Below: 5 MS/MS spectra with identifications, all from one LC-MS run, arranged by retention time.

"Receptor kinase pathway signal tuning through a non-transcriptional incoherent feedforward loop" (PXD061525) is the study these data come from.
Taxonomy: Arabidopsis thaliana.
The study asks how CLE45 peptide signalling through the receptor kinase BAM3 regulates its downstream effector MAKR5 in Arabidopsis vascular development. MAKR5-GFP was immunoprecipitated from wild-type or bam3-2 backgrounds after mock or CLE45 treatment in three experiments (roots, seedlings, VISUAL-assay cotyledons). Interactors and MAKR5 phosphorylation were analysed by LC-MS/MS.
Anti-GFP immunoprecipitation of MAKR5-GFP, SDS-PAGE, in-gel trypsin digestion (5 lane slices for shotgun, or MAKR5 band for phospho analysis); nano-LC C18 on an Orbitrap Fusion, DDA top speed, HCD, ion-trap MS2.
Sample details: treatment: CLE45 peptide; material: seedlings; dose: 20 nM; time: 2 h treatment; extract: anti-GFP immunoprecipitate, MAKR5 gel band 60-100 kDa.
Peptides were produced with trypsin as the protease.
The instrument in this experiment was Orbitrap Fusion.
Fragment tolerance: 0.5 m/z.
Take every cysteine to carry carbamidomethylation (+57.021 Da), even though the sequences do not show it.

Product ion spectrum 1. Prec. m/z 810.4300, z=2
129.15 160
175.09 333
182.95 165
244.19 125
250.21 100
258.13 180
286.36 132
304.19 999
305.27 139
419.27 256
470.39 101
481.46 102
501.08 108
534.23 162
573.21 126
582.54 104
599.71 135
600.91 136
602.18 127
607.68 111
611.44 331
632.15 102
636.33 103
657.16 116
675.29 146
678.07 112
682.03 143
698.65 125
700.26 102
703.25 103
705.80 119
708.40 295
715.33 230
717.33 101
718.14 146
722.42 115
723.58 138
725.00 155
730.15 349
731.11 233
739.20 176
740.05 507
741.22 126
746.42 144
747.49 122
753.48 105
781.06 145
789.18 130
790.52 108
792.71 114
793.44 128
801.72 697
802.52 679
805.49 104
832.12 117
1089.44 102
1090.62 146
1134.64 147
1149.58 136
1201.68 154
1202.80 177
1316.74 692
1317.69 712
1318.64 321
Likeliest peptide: KGVAINFVTRDDER (confidence 99%)
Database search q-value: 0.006
Order not shown by the fragments: V3-R10
Fragment matches: 175.09 [y(1)] | 304.19 [y(2)] | 419.27 [y(3)] | 534.23 [y(4)] | 718.14 [y(12)²⁺] | 723.58 [b(13)²⁺] | 746.42 [y(13)²⁺] | 801.72 [parent-H2O²⁺] | 1201.68 [b(11)] | 1316.74 [b(12)]

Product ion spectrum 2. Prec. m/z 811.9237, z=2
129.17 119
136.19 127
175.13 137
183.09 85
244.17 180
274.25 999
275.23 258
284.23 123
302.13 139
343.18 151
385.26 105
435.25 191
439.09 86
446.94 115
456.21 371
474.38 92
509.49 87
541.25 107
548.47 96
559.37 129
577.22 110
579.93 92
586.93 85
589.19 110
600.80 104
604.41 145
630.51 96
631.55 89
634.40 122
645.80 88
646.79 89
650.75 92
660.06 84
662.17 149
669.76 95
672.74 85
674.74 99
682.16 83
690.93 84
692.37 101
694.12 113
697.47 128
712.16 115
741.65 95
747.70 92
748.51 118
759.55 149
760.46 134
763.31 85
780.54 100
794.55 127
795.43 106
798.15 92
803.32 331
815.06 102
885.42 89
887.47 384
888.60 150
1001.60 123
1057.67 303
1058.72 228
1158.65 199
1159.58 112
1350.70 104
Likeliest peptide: EATYTGIKEAGIDVR (confidence 99%)
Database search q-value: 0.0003
Order not shown by the fragments: G6-I7, G11-D13
Fragment matches: 136.19 [imm(Y)] | 175.13 [y(1)] | 183.09 [b(2)-H2O] | 274.25 [y(2)] | 284.23 [b(3)-H2O] | 302.13 [b(3)] | 559.37 [y(5)] | 579.93 [y(11)²⁺] | 630.51 [y(6)] | 712.16 [y(13)²⁺] | 747.70 [y(14)²⁺] | 759.55 [y(7)] | 803.32 [parent-H2O²⁺] | 887.47 [y(8)] | 888.60 [y(8) iso1] | 1057.67 [y(10)] | 1058.72 [y(10) iso1] | 1158.65 [y(11)] | 1159.58 [y(11) iso1]

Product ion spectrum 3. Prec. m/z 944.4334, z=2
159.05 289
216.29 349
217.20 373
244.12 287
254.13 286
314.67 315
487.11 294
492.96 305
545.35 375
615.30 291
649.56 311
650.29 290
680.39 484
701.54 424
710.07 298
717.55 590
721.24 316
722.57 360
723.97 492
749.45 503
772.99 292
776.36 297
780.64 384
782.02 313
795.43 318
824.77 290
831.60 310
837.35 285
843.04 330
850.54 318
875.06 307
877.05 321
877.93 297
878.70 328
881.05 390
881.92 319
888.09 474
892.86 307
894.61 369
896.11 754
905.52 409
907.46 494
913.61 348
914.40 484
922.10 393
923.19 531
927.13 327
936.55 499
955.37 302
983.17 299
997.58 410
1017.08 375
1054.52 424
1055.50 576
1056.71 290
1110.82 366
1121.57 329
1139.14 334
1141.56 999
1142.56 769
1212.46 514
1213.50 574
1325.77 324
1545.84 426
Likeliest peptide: LASCMLASGSDDGTFSIR (confidence 90%)
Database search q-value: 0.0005
Order not shown by the fragments: A2-M5, S10-D11, G13-R18
Fragment matches: 244.12 [a(3)] | 254.13 [b(3)-H2O] | 545.35 [b(5)-H2O] | 680.39 [y(6)] | 795.43 [y(7)] | 888.09 [y(17)²⁺] | 997.58 [y(9)] | 1054.52 [y(10)] | 1141.56 [y(11)] | 1142.56 [y(11) iso1] | 1212.46 [y(12)] | 1325.77 [y(13)]

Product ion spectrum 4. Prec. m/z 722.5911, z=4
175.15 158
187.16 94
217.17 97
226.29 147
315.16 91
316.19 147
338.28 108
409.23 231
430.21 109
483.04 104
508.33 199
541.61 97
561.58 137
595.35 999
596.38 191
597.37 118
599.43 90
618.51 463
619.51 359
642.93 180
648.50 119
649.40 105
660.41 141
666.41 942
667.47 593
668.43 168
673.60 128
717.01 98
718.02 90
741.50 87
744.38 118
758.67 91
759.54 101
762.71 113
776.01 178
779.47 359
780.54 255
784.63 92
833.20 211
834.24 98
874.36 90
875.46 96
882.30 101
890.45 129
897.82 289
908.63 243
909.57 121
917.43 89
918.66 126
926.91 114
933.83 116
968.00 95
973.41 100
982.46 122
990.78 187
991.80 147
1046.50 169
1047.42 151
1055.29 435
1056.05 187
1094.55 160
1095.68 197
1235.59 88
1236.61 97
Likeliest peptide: DGKKETFDEANPFANEGEEIASVAYR (confidence 99%)
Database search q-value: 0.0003
Order not shown by the fragments: D1-A10, P12-A14, G17-E18
Fragment matches: 175.15 [y(1)] | 338.28 [y(2)] | 409.23 [y(3)] | 508.33 [y(4)] | 561.58 [b(10)²⁺] | 595.35 [y(5)] | 596.38 [y(5) iso1] | 618.51 [b(11)²⁺] | 666.41 [y(6)] | 776.01 [b(14)²⁺] | 779.47 [y(7)] | 833.20 [b(15)²⁺] | 908.63 [y(8)] | 909.57 [y(8) iso1] | 990.78 [b(18)²⁺] | 1055.29 [b(19)²⁺] | 1094.55 [y(10)] | 1235.59 [b(11)]

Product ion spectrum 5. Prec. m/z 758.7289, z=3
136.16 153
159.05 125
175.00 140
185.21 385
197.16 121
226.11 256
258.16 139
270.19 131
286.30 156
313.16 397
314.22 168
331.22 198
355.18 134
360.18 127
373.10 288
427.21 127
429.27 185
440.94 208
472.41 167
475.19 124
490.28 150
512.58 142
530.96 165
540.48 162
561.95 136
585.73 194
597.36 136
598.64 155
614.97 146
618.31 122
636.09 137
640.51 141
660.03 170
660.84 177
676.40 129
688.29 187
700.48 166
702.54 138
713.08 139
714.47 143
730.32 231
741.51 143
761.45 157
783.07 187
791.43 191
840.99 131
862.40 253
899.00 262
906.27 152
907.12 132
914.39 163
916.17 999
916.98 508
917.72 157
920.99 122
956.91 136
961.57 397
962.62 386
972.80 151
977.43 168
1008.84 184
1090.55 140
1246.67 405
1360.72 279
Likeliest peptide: TTQIPQFVLDAVVADNSDKGR (confidence 99%)
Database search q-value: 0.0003
Order not shown by the fragments: T1-Q3, P5-L9, D10-A11, N16-S17, K19-R21
Fragment matches: 185.21 [b(2)-H2O] | 313.16 [b(3)-H2O] | 331.22 [b(3)] | 360.18 [y(3)] | 475.19 [y(4)] | 530.96 [y(10)²⁺] | 614.97 [y(12)-H2O²⁺] | 676.40 [y(6)] | 791.43 [y(7)] | 862.40 [y(8)] | 916.17 [y(17)²⁺] | 961.57 [y(9)] | 972.80 [y(18)²⁺] | 1246.67 [y(12)]